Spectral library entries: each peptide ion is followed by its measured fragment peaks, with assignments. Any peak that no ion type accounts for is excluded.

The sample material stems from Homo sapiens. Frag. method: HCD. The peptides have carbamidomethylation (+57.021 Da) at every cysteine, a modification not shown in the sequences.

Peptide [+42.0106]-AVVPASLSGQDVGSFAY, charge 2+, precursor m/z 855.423
120.081 Th, 32 <F immonium>
136.076 Th, 4 <Y immonium>
182.081 Th, 14 <y1>
185.128 Th, 4 <a2>
191.117 Th, 3 <int(FA-CO)>
213.123 Th, 100 <b2>
219.112 Th, 8 <int(FA)>
235.107 Th, 3 <y2-H2O>
238.118 Th, 4 <int(PAS-H2O)>
253.118 Th, 17 <y2>
256.129 Th, 5 <int(PAS)>
274.118 Th, 5 <int(GSF-H2O)>
284.196 Th, 17 <a3>
292.129 Th, 4 <int(GSF)>
306.143 Th, 3 <int(SFA)>
312.191 Th, 45 <b3>
363.165 Th, 7 <int(GSFA)>
369.214 Th, 2 <int(PASL)>
400.186 Th, 4 <y3>
409.245 Th, 3 <b4>
456.244 Th, 8 <int(PASLS)>
480.285 Th, 3 <b5>
487.212 Th, 3 <y4>
526.227 Th, 2 <y5-H2O>
544.237 Th, 3 <y5>
549.303 Th, 2 <b6-H2O>
567.315 Th, 2 <b6>
662.386 Th, 4 <b7-H2O>
758.342 Th, 2 <y7>
943.411 Th, 2 <y9>
1030.438 Th, 2 <y10>
1380.658 Th, 2 <y14-H2O>
1398.655 Th, 16 <y14>
Conf.: 0.99

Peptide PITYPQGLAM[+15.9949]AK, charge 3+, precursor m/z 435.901
129.102 Th, 8 <y1-H2O>
136.076 Th, 7 <Y immonium>
143.118 Th, 12 <int(GL-CO)>
147.113 Th, 8 <y1>
171.113 Th, 5 <int(GL)>
183.149 Th, 28 <a2>
200.140 Th, 4 <y2-H2O>
211.144 Th, 29 <b2>
218.150 Th, 24 <y2>
219.080 Th, 10 <int(AM[+15.9949])>
226.119 Th, 32 <int(PQ)>
242.150 Th, 9 <int(GLA)>
275.157 Th, 4 <y5^2+>
283.140 Th, 4 <int(PQG)>
290.117 Th, 6 <int(AM[+15.9949]A)>
294.181 Th, 40 <b3-H2O>
301.187 Th, 14 <y3-CH4SO>
312.192 Th, 60 <b3>
365.185 Th, 17 <y3>
372.224 Th, 65 <y4-CH4SO>
389.185 Th, 7 <int(YPQ)>
396.225 Th, 7 <int(PQGL)>
407.710 Th, 14 <y8-NH3^2+>
416.224 Th, 8 <y8^2+>
447.260 Th, 34 <a4>
457.244 Th, 53 <b4-H2O>
475.255 Th, 93 <b4>
485.308 Th, 12 <y5-CH4SO>
542.330 Th, 76 <y6-CH4SO>
544.317 Th, 8 <a5>
549.308 Th, 20 <y5>
554.296 Th, 7 <b5-H2O>
572.309 Th, 13 <b5>
606.328 Th, 100 <y6>
717.360 Th, 36 <y7-NH3>
734.381 Th, 5 <y7>
739.380 Th, 4 <b7-H2O>
740.368 Th, 5 <b7-NH3>
757.383 Th, 6 <b7>
Conf.: 0.99

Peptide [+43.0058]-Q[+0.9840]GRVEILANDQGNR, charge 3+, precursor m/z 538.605
158.092 Th, 2 <y1-NH3>
175.119 Th, 8 <y1>
185.128 Th, 2 <int(LA)>
186.088 Th, 6 <int(AN)>
230.077 Th, 2 <b2>
244.093 Th, 1 <int(DQ)>
301.113 Th, 3 <int(AND)>
307.647 Th, 13 <b5^2+>
346.183 Th, 20 <y3>
364.190 Th, 6 <b6^2+>
420.732 Th, 3 <b7^2+>
442.241 Th, 5 <int(GRVE)>
444.218 Th, 3 <y8^2+>
456.231 Th, 3 <y4-H2O>
457.212 Th, 10 <y4-NH3>
474.242 Th, 33 <y4>
571.259 Th, 2 <y5-H2O>
586.298 Th, 5 <a5>
589.268 Th, 20 <y5>
597.266 Th, 2 <b5-NH3>
614.289 Th, 63 <b5>
686.285 Th, 12 <y6-NH3>
699.376 Th, 9 <a6>
703.311 Th, 41 <y6>
709.361 Th, 3 <b6-H2O>
712.863 Th, 2 <y13-NH3^2+>
727.373 Th, 100 <b6>
757.322 Th, 17 <y7-NH3>
774.348 Th, 52 <y7>
812.466 Th, 6 <a7>
840.455 Th, 30 <b7>
870.412 Th, 4 <y8-NH3>
887.435 Th, 10 <y8>
911.493 Th, 9 <b8>
Conf.: 0.99

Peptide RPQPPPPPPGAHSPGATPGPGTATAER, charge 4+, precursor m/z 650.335
110.072 Th, 44 <H immonium>
127.087 Th, 19 <int(PG-CO)>
155.082 Th, 49 <int(PG)>
167.118 Th, 8 <int(PP-CO)>
175.119 Th, 32 <y1>
195.113 Th, 14 <int(PP)>
198.124 Th, 10 <int(PQ-CO)>
225.098 Th, 10 <int(HS)>
226.119 Th, 31 <int(PQ)>
238.119 Th, 10 <int(TPG-H2O)>
240.140 Th, 100 <b4^2+>
254.161 Th, 17 <b2>
256.129 Th, 11 <int(TPG)>
288.666 Th, 98 <b5^2+>
309.156 Th, 23 <int(PGPG)>
327.166 Th, 10 <int(PGAT)>
337.192 Th, 69 <b6^2+>
364.210 Th, 11 <b3-H2O>
375.200 Th, 10 <y3>
382.220 Th, 53 <b3>
385.719 Th, 13 <b7^2+>
392.701 Th, 37 <y8-H2O^2+>
401.706 Th, 55 <y8^2+>
450.209 Th, 11 <int(PGAHS)>
469.738 Th, 13 <y10-H2O^2+>
476.247 Th, 32 <y4>
478.744 Th, 49 <y10^2+>
547.283 Th, 35 <y5>
615.331 Th, 27 <b12^2+>
648.331 Th, 30 <y6>
658.847 Th, 52 <b13^2+>
673.378 Th, 10 <b6>
687.341 Th, 10 <y7-H2O>
705.352 Th, 46 <y7>
735.884 Th, 10 <b15^2+>
736.384 Th, 10 <b15^2+ isotope>
771.405 Th, 21 <b16^2+>
784.397 Th, 9 <y8-H2O>
802.406 Th, 48 <y8>
812.921 Th, 37 <b17-H2O^2+>
821.926 Th, 18 <b17^2+>
841.415 Th, 13 <y9-H2O>
859.427 Th, 49 <y9>
898.964 Th, 14 <b19^2+>
914.951 Th, 13 <y20^2+>
956.480 Th, 25 <y10>
1092.595 Th, 23 <b11>
1229.654 Th, 10 <b12>
1316.684 Th, 11 <b13>
Conf.: 0.99